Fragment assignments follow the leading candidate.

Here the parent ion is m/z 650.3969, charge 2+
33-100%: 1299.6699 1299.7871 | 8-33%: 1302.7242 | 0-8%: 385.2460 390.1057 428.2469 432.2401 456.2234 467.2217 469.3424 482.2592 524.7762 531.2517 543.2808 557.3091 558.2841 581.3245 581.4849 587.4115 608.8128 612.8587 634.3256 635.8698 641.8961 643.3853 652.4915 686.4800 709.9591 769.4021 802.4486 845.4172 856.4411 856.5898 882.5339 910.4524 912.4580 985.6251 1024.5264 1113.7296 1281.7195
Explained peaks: 587.4115: y4, 686.4800: y5, 856.5898: y7, 985.6251: y8, 1113.7296: y9, 1299.7871: prec
Proposed sequence: ADKEAVVLKLK[hydroxyisobutyryl] - 35%
Precursor neutral mass: 1298.779 Da

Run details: Species sampled: Mus musculus. Recorded for this sample: material: kidney. Enzyme used for proteolysis: trypsin. Analysis was carried out on timsTOF Pro. The software merged each recognised isotope cluster into one peak at charge 1.